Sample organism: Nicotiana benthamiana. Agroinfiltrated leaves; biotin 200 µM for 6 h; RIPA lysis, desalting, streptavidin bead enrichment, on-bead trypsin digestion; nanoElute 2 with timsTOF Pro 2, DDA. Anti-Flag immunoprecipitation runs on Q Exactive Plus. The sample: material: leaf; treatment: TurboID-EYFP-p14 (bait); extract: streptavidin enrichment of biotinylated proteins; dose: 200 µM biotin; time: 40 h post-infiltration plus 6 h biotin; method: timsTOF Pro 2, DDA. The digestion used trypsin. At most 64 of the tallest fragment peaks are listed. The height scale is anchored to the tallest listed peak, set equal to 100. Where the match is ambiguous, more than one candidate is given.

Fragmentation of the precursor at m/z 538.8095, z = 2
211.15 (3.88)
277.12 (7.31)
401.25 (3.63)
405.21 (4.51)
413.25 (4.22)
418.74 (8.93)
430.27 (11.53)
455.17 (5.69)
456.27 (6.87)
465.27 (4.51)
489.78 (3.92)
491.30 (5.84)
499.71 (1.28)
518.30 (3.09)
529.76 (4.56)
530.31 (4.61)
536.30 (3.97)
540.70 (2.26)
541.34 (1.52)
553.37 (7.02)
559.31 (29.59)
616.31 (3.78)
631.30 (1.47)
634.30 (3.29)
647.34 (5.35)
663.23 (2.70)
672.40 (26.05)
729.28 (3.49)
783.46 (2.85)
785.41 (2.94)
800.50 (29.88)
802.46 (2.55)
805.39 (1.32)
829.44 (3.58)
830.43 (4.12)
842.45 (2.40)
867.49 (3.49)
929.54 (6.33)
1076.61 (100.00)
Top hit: FEKLEGVVR
Conf.: 99%
Other contenders: nothing close
Mods: none
Molecular formula: C49H81N13O14
Calculated monoisotopic mass: 1075.6026 Da
Precursor mass error: +1.7 ppm
Explained intensity: 73%
Residues whose order the peaks leave open: G6-R9
Matched peaks:
211.15 (3.88) <?>
277.12 (7.31) <b2>
401.25 (3.63) <?>
405.21 (4.51) <b3>
413.25 (4.22) <y4-NH3>
418.74 (8.93) <?>
430.27 (11.53) <y4>
455.17 (5.69) <?>
456.27 (6.87) <y8-H2O++>
465.27 (4.51) <y8++>
489.78 (3.92) <?>
491.30 (5.84) <?>
499.71 (1.28) <?>
518.30 (3.09) <b4>
529.76 (4.56) <?>
530.31 (4.61) <?>
536.30 (3.97) <?>
540.70 (2.26) <?>
541.34 (1.52) <?>
553.37 (7.02) <?>
559.31 (29.59) <y5>
616.31 (3.78) <?>
631.30 (1.47) <?>
634.30 (3.29) <?>
647.34 (5.35) <b5>
663.23 (2.70) <?>
672.40 (26.05) <y6>
729.28 (3.49) <?>
783.46 (2.85) <y7-NH3>
785.41 (2.94) <b7-H2O>
800.50 (29.88) <y7>
802.46 (2.55) <?>
805.39 (1.32) <?>
829.44 (3.58) <?>
830.43 (4.12) <?>
842.45 (2.40) <?>
867.49 (3.49) <?>
929.54 (6.33) <y8>
1076.61 (100.00) <parent>